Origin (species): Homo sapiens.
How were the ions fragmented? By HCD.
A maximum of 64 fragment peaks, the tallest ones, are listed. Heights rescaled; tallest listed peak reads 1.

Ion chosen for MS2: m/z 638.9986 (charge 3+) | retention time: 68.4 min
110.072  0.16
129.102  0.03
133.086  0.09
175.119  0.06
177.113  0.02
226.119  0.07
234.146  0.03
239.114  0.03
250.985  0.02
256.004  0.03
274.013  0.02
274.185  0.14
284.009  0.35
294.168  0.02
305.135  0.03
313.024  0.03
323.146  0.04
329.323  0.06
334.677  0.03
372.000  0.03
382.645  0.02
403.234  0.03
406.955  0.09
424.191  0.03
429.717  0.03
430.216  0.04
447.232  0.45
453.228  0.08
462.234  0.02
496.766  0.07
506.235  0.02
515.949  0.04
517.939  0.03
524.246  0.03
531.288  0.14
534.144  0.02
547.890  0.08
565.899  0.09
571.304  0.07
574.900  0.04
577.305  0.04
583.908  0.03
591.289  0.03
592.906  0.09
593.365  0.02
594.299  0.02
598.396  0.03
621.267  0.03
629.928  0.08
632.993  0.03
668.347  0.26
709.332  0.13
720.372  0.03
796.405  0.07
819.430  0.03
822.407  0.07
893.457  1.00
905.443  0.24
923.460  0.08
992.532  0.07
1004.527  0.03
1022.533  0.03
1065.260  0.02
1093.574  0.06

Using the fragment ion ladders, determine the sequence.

The precursor ion (m/z 638.9986, charge 3+) has a neutral mass of 1913.974 Da.

y-ion series, C-terminus onward, starting at 19.018 (water plus a proton):
y1 175.119: +156.101 = R
y2 274.185: +99.066 = V
y3 403.234: +129.049 = E
y4 531.288: +128.054 = Q
y5 668.347: +137.059 = H
y6 796.405: +128.058 = Q
y7 893.457: +97.052 = P
y8 992.532: +99.075 = V
y9 1093.574: +101.042 = T
From the last y ion to the whole peptide (MH+): 821.41 = an open gap

The b series goes from the N-terminus, and its starting value is a proton (1.007):
b? 323.146: +322.139 = an open gap
b? 424.191: +101.045 = T
b? 594.299: +170.108 = a gap (could be A + V, or G + L/I, in either order)
b? 709.332: +115.033 = D
b? 822.407: +113.075 = L/I
b? 923.460: +101.053 = T
b? 1022.533: +99.073 = V

Partial sequence: [322.139]T[170.108]DLTVPQHQEVR. L is written for L/I.

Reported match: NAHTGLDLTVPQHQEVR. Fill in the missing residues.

NAH weighs 322.139, for the gap of 322.139.
GL weighs 170.106, for the gap of 170.108.
Calculated mass 1913.971 Da; observed 1913.974 Da.

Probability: 99%
Ions assigned: 110.072 (immonium H), 175.119 (y1), 226.119 (internal PQ), 239.114 (internal HT), 274.185 (y2), 305.135 (b3-H2O), 323.146 (b3), 334.677 (y5^2), 403.234 (y3), 424.191 (b4), 447.232 (y7^2), 453.228 (b9-H2O^2), 462.234 (b9^2), 496.766 (y8^2), 531.288 (y4), 577.305 (y15^3), 594.299 (b6), 632.993 (precursor-H2O^3), 668.347 (y5), 709.332 (b7), 796.405 (y6), 822.407 (b8), 893.457 (y7), 905.443 (b9-H2O), 923.460 (b9), 992.532 (y8), 1004.527 (b10-H2O), 1022.533 (b10), 1093.574 (y9)